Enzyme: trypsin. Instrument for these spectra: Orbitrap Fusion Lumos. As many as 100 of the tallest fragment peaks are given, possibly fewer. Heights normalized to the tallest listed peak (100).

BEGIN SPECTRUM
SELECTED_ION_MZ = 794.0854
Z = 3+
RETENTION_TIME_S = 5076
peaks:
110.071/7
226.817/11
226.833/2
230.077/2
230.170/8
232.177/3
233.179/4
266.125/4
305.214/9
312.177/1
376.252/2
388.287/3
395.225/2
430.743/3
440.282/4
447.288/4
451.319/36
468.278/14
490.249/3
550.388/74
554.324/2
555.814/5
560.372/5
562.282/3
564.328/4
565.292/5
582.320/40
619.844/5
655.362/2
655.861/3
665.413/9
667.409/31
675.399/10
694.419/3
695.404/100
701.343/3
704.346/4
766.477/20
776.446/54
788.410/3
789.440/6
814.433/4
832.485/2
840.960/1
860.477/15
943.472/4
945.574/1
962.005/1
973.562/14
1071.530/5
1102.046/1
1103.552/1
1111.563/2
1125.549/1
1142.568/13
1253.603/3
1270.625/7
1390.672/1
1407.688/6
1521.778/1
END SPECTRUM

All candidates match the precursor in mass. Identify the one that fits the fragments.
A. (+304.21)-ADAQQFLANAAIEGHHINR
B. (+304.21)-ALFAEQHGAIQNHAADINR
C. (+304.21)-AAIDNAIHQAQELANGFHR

The answer is (+304.21)-AAIDNAIHQAQELANGFHR, option C. Looking at matched b and y ions, we get 2 for A, 2 for B and 19 for C.

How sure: near certain, 99%
Fragment matches:
110.071,imm. H
305.214,whole tag
312.177,y(2)
376.252,b(1)
447.288,b(2)
555.814,b(8)^2+
560.372,b(3)
619.844,b(9)^2+
655.362,b(10)^2+
655.861,b(10)^2+ isotope
675.399,b(4)
701.343,y(6)
704.346,y(12)^2+
788.410,parent-17^3+
789.440,b(5)
814.433,y(7)
832.485,a(6)
860.477,b(6)
943.472,y(8)
973.562,b(7)
1071.530,y(9)
1125.549,y(10)-17
1142.568,y(10)
1253.603,y(11)-17
1270.625,y(11)
1407.688,y(12)